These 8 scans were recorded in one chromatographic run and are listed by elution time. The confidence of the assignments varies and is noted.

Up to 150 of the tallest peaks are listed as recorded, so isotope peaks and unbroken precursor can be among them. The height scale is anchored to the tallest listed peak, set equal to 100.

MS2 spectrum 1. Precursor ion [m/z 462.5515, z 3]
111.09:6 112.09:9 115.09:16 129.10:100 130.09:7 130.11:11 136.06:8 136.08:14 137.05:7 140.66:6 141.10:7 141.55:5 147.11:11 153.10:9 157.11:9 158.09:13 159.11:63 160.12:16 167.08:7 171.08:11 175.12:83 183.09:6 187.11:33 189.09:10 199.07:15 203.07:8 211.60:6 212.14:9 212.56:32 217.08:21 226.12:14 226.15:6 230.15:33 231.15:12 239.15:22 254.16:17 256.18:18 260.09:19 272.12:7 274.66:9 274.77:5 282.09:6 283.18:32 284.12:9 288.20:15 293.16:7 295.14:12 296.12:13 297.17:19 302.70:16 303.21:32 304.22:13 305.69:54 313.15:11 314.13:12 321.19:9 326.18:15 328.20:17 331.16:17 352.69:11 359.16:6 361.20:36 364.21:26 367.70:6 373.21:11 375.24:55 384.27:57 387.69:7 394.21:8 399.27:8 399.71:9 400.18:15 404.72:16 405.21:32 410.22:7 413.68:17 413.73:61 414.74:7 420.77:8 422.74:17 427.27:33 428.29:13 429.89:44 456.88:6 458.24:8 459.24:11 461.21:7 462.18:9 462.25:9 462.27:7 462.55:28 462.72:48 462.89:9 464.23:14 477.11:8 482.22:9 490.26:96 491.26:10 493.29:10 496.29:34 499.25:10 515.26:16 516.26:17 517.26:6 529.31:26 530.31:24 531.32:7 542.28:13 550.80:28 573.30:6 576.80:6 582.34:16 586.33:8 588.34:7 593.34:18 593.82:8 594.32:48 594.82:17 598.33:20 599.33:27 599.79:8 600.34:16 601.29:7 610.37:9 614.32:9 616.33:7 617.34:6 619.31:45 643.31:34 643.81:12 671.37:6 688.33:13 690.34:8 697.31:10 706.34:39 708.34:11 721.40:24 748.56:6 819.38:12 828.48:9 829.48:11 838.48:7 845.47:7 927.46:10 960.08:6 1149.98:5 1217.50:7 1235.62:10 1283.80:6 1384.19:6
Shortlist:
1) VRKS[Phospho]ESEDSIR | probable, 95%
2) VRKSES[Phospho]EDSIR | outside chance, 5%
Localization is not certain.
Share of listed intensity explained: 23% | Species: Homo sapiens | Measured neutral mass: 1384.633 Da | Order not shown by the fragments: V1-R2, S4-E5
Peaks accounted for for the leading candidate: 112.09 -> imm R-NH3; 157.11 -> y1-H2O; 158.09 -> y1-NH3; 175.12 -> y1; 239.15 -> b2-NH3; 256.18 -> b2; 288.20 -> y2; 375.24 -> y3; 384.27 -> b3; 399.71 -> b7-H3PO4++; 429.89 -> parent-H3PO4+++; 462.55 -> parent+++; 462.89 -> parent+++ isotope; 490.26 -> y4; 491.26 -> y4 isotope; 582.34 -> b5-H3PO4; 601.29 -> y5-H2O; 619.31 -> y5; 688.33 -> y6-H2O; 706.34 -> y6

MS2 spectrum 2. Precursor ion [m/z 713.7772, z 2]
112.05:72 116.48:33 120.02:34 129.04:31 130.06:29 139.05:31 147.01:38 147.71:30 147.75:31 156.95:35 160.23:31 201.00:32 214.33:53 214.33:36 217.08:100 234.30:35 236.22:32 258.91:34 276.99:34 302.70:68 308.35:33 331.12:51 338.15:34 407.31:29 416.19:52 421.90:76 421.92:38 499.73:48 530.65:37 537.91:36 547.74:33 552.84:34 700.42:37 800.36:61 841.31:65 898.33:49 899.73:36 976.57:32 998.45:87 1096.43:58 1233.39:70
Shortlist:
1) SENPTGPTEGS[Phospho]DR | probable, 90%
Share of listed intensity explained: 31% | Species: Homo sapiens | Measured neutral mass: 1425.540 Da | Order not shown by the fragments: S1-E2, P4-T5, P7-R13
Peaks accounted for: 217.08 -> b2; 331.12 -> b3; 416.19 -> y4-H3PO4; 499.73 -> y10-H3PO4++; 800.36 -> y8-H3PO4; 841.31 -> y7; 898.33 -> y8; 998.45 -> y10-H3PO4; 1096.43 -> y10

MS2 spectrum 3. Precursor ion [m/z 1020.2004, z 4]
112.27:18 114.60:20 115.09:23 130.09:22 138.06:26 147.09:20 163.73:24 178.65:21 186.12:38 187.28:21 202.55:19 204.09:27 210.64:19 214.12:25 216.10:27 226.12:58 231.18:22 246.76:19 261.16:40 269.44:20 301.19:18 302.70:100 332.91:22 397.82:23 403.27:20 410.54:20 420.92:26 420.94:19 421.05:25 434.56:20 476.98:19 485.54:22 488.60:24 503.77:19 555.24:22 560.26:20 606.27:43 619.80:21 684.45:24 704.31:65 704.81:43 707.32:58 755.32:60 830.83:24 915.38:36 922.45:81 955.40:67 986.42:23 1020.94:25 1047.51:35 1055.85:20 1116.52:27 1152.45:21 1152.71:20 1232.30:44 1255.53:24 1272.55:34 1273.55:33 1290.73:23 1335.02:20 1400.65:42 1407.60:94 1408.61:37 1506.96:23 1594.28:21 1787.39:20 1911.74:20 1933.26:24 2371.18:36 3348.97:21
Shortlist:
1) NVQQDNSEAGTQPQVQTDAQQTSQSPPS[Phospho]PELTSEENK | uncertain, 60%
Measured neutral mass: 4076.772 Da
Peaks accounted for: 130.09 -> y1-NH3; 186.12 -> a2; 214.12 -> b2; 261.16 -> y2; 606.27 -> y5; 704.31 -> y12++; 704.81 -> y12++ isotope; 707.32 -> y6; 915.38 -> b8; 986.42 -> b9; 1255.53 -> b12-NH3; 1272.55 -> b12; 1273.55 -> b12 isotope; 1407.60 -> y12; 1408.61 -> y12 isotope

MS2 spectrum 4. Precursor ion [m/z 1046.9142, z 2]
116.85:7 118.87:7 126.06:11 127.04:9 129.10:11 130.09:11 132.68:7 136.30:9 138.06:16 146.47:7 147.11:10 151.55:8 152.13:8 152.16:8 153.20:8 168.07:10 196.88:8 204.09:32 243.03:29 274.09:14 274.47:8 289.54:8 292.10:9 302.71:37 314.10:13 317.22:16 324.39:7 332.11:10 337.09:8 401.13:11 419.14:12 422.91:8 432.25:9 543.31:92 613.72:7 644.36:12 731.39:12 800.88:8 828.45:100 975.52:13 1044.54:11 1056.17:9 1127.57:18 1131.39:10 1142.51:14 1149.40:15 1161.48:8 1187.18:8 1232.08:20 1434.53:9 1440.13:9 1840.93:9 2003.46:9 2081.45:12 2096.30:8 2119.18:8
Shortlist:
1) DSESSNDDTS[Phospho]FPSTPEGIK | probable, 95%
Share of listed intensity explained: 43% | Species: Homo sapiens | Measured neutral mass: 2091.814 Da | Order not shown by the fragments: D1-E3, S5-T9, P15-E16, G17-I18
Peaks accounted for: 129.10 -> y1-H2O; 130.09 -> y1-NH3; 147.11 -> y1; 314.10 -> b3-H2O; 317.22 -> y3; 332.11 -> b3; 401.13 -> b4-H2O; 419.14 -> b4; 543.31 -> y5; 644.36 -> y6; 731.39 -> y7; 828.45 -> y8; 975.52 -> y9; 1044.54 -> y10-H3PO4; 1142.51 -> y10

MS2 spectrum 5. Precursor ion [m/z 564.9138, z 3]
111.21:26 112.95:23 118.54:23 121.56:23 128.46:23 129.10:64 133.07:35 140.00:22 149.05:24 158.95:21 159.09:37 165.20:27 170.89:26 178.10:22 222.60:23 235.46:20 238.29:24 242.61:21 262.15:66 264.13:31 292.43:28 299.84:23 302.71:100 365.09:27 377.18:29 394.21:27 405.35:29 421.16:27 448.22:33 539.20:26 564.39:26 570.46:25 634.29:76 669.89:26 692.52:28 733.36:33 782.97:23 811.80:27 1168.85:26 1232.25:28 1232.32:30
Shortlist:
1) STSPPPS[Phospho]PEVWADSR | uncertain, 45%
2) STS[Phospho]PPPSPEVWADSR | outside chance, 30%
3) S[Phospho]TSPPPSPEVWADSR | outside chance, 10%
4) ST[Phospho]SPPPSPEVWADSR | outside chance, 5%
Localization is not certain.
Species: Homo sapiens | Measured neutral mass: 1691.720 Da
Peaks accounted for for the leading candidate: 159.09 -> imm W; 262.15 -> y2; 377.18 -> y3; 448.22 -> y4; 634.29 -> y5; 733.36 -> y6

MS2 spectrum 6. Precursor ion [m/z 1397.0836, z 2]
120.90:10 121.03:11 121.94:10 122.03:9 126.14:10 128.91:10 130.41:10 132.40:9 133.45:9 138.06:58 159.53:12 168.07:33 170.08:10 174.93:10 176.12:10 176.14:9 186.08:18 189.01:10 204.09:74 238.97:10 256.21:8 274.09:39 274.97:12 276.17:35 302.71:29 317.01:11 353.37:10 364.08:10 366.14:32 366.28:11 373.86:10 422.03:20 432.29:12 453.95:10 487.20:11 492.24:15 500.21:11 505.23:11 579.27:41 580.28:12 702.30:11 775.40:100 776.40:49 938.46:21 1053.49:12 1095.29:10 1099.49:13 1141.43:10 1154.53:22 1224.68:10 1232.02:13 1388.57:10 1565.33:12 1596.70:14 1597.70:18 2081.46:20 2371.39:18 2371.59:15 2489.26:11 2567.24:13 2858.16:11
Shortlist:
1) EIEDLSQSQS[Phospho]PESETDYPVSTDTR | favoured, 65%
2) EIEDLSQS[Phospho]QSPESETDYPVSTDTR | outside chance, 15%
3) EIEDLS[Phospho]QSQSPESETDYPVSTDTR | outside chance, 10%
Localization is not certain.
Species: Homo sapiens | Measured neutral mass: 2792.153 Da
Peaks accounted for for the leading candidate: 276.17 -> y2; 487.20 -> b4; 492.24 -> y4; 579.27 -> y5; 580.28 -> y5 isotope; 775.40 -> y7; 776.40 -> y7 isotope; 938.46 -> y8; 1053.49 -> y9; 1099.49 -> b10-H3PO4; 1154.53 -> y10; 1388.57 -> parent-NH3++; 1596.70 -> y14; 1597.70 -> y14 isotope

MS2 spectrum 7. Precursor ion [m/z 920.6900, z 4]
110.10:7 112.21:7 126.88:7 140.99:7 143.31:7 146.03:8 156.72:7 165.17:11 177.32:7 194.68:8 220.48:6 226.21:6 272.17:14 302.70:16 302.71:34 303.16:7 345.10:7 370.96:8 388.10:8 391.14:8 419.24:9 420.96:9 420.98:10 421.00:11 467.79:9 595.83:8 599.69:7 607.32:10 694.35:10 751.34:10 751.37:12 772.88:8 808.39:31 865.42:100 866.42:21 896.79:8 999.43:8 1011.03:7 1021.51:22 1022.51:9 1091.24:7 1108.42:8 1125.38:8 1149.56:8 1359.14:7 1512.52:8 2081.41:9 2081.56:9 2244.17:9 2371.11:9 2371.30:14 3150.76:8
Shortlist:
1) AGLGHIS[Phospho]PEGPLSLSEGPSVGPEGGPAGAGVGGGSSTFPR | probable, 90%
Share of listed intensity explained: 41% | Species: Homo sapiens | Measured neutral mass: 3678.731 Da | Order not shown by the fragments: A1-G10, P11-A27, G28-A29, G30-V31, S36-T37, P39-R40
Peaks accounted for: 272.17 -> y2; 419.24 -> y3; 607.32 -> y5; 694.35 -> y6; 751.37 -> y7; 808.39 -> y8; 865.42 -> y9; 866.42 -> y9 isotope; 999.43 -> b10; 1021.51 -> y11; 1022.51 -> y11 isotope; 1149.56 -> y13

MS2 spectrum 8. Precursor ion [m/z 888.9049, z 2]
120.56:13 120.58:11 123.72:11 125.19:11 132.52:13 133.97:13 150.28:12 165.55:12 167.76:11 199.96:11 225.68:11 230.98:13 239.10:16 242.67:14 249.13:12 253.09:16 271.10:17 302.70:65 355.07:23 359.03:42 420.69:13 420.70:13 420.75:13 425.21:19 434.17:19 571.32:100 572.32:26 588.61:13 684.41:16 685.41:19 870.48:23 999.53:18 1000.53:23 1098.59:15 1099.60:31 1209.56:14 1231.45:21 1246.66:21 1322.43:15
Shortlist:
1) NSS[Phospho]YFVEWIPNNVK | uncertain, 50%
2) NS[Phospho]SYFVEWIPNNVK | uncertain, 45%
Localization is not certain.
Measured neutral mass: 1775.795 Da
Peaks accounted for for the leading candidate: 271.10 -> b3-H3PO4; 425.21 -> internal PNNV; 434.17 -> b4-H3PO4; 571.32 -> y5; 572.32 -> y5 isotope; 684.41 -> y6; 870.48 -> y7; 999.53 -> y8; 1000.53 -> y8 isotope; 1098.59 -> y9

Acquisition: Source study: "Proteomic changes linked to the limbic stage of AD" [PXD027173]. This one is from Homo sapiens. Experimental condition: material: brain tissue, CA1 field of hippocampus; clinical group: Alzheimer's disease (Braak stage III-IV); extract: Fe(III)-IMAC phosphopeptide enrichment. Cleavage enzyme: trypsin. The instrument was Q Exactive HF, and the fragmentation method was HCD.